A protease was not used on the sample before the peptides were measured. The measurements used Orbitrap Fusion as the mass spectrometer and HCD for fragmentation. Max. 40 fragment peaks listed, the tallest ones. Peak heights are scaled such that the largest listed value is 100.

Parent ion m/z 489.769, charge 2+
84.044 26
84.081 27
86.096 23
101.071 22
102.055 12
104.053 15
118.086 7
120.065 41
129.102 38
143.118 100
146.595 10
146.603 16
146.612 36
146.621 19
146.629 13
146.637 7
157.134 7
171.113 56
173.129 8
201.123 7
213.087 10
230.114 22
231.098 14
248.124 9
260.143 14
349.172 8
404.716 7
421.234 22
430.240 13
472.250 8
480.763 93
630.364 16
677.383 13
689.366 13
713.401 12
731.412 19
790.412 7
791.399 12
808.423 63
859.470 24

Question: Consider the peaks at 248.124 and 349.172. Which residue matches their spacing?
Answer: The separation is 101.048, consistent with threonine (T) at residue mass 101.048.

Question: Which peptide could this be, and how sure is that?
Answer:
- AVMKSLTQT 99%

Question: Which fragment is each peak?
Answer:
| m/z | ion |
|---|---|
| 84.044 | imm Q-NH3 |
| 84.081 | imm K-NH3 |
| 86.096 | imm L/I |
| 101.071 | imm Q |
| 102.055 | y1-H2O+ |
| 104.053 | imm M |
| 120.065 | y1+ |
| 143.118 | a2+ |
| 171.113 | b2+ |
| 173.129 | int(SL-CO) |
| 201.123 | int(SL) |
| 230.114 | y2-H2O+ |
| 231.098 | y2-NH3+ |
| 248.124 | y2+ |
| 260.143 | int(MK) |
| 349.172 | y3+ |
| 404.716 | y7++ |
| 421.234 | b8-H2O++ |
| 480.763 | p-H2O++ |
| 630.364 | b6+ |
| 677.383 | y6+ |
| 713.401 | b7-H2O+ |
| 731.412 | b7+ |
| 790.412 | y7-H2O+ |
| 791.399 | y7-NH3+ |
| 808.423 | y7+ |
| 859.470 | b8+ |